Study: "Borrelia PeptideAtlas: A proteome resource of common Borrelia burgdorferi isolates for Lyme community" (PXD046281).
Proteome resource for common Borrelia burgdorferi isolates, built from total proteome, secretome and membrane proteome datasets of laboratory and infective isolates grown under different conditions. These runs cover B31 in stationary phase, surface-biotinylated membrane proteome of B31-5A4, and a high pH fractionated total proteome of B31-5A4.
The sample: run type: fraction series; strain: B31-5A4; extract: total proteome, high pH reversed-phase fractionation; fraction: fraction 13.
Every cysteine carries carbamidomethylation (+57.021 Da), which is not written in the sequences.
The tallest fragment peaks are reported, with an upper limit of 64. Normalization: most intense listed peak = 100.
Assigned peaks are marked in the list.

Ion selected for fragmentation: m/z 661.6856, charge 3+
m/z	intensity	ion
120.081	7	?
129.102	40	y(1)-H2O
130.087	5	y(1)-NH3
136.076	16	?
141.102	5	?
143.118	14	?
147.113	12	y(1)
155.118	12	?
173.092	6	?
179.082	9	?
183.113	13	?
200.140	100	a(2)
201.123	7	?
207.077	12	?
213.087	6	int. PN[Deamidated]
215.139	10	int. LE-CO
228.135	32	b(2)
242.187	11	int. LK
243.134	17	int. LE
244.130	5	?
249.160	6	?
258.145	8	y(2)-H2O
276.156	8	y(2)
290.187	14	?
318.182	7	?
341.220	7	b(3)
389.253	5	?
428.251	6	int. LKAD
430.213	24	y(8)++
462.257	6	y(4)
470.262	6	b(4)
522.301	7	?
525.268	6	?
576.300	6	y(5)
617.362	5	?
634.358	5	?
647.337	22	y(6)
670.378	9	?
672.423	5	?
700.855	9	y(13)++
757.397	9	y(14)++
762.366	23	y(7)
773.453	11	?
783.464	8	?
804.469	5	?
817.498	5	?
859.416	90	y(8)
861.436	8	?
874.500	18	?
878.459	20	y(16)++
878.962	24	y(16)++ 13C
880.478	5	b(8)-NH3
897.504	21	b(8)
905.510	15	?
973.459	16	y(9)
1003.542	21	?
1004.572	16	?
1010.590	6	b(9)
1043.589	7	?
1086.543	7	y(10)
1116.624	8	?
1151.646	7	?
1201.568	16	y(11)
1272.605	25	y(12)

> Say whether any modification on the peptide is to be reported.
Yes, this peptide carries deamidation on N12.

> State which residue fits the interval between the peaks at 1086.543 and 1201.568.
It works out to 115.025, which fits aspartate (D) (residue mass 115.027).

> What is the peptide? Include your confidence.
NILELKADLNPN[Deamidated]ANSVEK
Match confidence: confident

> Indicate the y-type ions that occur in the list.
y1, y2, y4, y5, y6, y7, y8, y9, y10, y11, y12, y13, y14 and y16.

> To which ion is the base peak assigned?
m/z 200.140: a(2), the first 2 residues (NI), charge 1+, minus CO.

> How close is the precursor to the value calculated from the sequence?
The calculated m/z comes out at 661.6846, for an error of +1.5 ppm.